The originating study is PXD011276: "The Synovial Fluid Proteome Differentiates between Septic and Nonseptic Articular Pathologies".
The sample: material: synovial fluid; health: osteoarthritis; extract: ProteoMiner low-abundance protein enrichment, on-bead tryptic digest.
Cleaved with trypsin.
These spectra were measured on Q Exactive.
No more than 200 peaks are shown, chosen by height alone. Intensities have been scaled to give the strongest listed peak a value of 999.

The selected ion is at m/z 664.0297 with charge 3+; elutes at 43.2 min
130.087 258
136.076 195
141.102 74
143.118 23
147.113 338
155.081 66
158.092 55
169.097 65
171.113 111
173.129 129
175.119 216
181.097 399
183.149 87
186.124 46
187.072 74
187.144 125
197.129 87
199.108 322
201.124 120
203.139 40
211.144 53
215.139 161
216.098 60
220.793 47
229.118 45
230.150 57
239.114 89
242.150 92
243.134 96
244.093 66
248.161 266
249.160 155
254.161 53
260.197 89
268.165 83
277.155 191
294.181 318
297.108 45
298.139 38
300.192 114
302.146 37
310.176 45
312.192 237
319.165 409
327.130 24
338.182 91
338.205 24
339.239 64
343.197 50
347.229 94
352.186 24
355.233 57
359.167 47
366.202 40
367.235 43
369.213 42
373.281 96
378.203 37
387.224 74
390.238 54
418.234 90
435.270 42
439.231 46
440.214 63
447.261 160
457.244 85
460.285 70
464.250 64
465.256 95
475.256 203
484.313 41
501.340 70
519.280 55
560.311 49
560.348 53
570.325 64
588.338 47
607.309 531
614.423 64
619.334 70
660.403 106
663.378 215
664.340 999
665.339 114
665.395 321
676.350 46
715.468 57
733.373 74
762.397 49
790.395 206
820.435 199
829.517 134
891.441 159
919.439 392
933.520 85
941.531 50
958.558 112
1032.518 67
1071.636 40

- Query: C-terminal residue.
  K (lysine).

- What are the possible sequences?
  RPPGGPGGGGELENTLQLIK
Posterior probability: 99%
Other contenders: none

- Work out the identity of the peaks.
  147.113: y1 | 260.197: y2 | 373.281: y3 | 187.144: y3++ | 501.340: y4 | 614.423: y5 | 715.468: y6 | 829.517: y7 | 958.558: y8 | 1071.636: y9 | 820.435: y17++ | 254.161: b2 | 465.256: b5 | 619.334: b7 | 676.350: b8 | 733.373: b9 | 790.395: b10 | 919.439: b11 | 1032.518: b12 | 130.087: y1-NH3 | 484.313: y4-NH3 | 941.531: y8-NH3 | 762.397: a10 | 891.441: a11 | 244.093: int GGE | 343.197: int TLQ | 355.233: int LQL | 457.244: int NTLQ

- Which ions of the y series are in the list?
  y1, y2, y3, y4, y5, y6, y7, y8, y9 and y17.

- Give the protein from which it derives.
  Olfactomedin like 3 (OLFML3, A0A5F5PWX1), residues 204 to 223.

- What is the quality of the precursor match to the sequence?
  Calc. m/z 664.0287, error +1.5 ppm.